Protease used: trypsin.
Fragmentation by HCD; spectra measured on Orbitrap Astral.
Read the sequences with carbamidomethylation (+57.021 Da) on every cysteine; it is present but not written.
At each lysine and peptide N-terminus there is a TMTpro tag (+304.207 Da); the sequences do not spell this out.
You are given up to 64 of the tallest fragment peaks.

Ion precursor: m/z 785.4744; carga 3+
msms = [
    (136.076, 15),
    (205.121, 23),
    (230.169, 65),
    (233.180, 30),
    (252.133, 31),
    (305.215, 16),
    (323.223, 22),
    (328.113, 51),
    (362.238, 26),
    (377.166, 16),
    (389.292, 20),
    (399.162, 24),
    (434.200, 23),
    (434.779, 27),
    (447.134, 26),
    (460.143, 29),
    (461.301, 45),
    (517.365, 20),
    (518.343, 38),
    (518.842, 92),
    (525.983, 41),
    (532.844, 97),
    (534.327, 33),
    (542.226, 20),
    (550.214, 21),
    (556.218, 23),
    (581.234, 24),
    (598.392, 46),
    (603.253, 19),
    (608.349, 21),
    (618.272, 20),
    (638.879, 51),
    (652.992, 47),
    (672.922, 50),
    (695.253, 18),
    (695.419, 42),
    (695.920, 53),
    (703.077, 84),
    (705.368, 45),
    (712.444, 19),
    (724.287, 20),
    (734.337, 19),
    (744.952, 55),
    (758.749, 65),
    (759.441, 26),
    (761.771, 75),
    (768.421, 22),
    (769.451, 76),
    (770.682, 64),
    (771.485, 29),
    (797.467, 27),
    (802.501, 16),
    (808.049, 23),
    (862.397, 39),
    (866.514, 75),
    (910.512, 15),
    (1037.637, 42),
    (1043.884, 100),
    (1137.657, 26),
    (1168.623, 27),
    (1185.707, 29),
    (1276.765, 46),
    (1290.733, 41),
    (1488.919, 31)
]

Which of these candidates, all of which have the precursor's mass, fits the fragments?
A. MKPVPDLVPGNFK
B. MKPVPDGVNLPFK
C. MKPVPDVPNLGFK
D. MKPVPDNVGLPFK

(A)

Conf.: very strong
Annotation: [(305.215, "intact tag"), (434.779, "b2++"), (532.844, "b4++"), (598.392, "y2"), (638.879, "b6++"), (695.419, "b7++"), (695.920, "b7++ 13C"), (712.444, "y3"), (744.952, "b8++"), (769.451, "y4"), (866.514, "y5"), (1276.765, "b6"), (1290.733, "y9"), (1488.919, "b8")]